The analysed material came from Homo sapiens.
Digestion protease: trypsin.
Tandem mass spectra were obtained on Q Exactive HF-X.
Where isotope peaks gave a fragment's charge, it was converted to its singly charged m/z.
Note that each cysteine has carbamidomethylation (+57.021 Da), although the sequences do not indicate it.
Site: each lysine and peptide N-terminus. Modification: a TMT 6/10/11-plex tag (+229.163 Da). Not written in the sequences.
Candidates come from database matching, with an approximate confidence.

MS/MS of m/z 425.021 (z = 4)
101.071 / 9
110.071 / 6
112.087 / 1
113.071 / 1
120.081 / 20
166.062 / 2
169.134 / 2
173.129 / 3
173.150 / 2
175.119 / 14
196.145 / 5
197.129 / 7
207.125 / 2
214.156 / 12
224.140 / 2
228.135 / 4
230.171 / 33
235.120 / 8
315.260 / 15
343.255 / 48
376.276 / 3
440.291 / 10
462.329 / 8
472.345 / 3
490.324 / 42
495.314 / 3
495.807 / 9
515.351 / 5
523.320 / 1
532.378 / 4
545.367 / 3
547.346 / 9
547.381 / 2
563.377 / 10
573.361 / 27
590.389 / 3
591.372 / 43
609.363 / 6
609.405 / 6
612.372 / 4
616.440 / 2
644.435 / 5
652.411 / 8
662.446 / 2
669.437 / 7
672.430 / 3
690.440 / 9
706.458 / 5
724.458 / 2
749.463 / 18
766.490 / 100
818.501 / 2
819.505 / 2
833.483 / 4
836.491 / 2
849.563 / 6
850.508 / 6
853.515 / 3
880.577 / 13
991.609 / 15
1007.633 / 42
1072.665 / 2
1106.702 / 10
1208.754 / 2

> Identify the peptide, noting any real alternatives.
LFTVQIPHKR
Assignment confidence: 99%

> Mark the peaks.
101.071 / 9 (Q immonium)
110.071 / 6 (H immonium)
112.087 / 1 (R-NH3 immonium)
113.071 / 1 (?)
120.081 / 20 (F immonium)
166.062 / 2 (?)
169.134 / 2 (?)
173.129 / 3 (?)
173.150 / 2 (?)
175.119 / 14 (y1)
196.145 / 5 (?)
197.129 / 7 (?)
207.125 / 2 (internal-PH-CO)
214.156 / 12 (?)
224.140 / 2 (?)
228.135 / 4 (internal-VQ)
230.171 / 33 (intact tag)
235.120 / 8 (internal-PH)
315.260 / 15 (a1)
343.255 / 48 (b1)
376.276 / 3 (?)
440.291 / 10 (y5^2)
462.329 / 8 (a2)
472.345 / 3 (?)
490.324 / 42 (b2)
495.314 / 3 (?)
495.807 / 9 (y6-NH3^2)
515.351 / 5 (y2-NH3)
523.320 / 1 (?)
532.378 / 4 (y2)
545.367 / 3 (?)
547.346 / 9 (?)
547.381 / 2 (?)
563.377 / 10 (a3)
573.361 / 27 (b3-H2O)
590.389 / 3 (?)
591.372 / 43 (b3)
609.363 / 6 (?)
609.405 / 6 (?)
612.372 / 4 (?)
616.440 / 2 (?)
644.435 / 5 (?)
652.411 / 8 (y3-NH3)
662.446 / 2 (a4)
669.437 / 7 (y3)
672.430 / 3 (b4-H2O)
690.440 / 9 (b4)
706.458 / 5 (?)
724.458 / 2 (?)
749.463 / 18 (y4-NH3)
766.490 / 100 (y4)
818.501 / 2 (b5)
819.505 / 2 (?)
833.483 / 4 (?)
836.491 / 2 (?)
849.563 / 6 (?)
850.508 / 6 (?)
853.515 / 3 (?)
880.577 / 13 (?)
991.609 / 15 (?)
1007.633 / 42 (y6)
1072.665 / 2 (?)
1106.702 / 10 (y7)
1208.754 / 2 (?)

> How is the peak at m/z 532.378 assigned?
m/z 532.378 is identified as y2, representing the last 2 residues (KR), charge 1+.

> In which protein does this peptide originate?
Guanine nucleotide-exchange factor SEC12 (PREB, Q9HCU5), residues 264 to 273.

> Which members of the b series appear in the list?
b1, b2, b3, b4 and b5.

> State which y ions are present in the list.
y1, y2, y3, y4, y5, y6 and y7.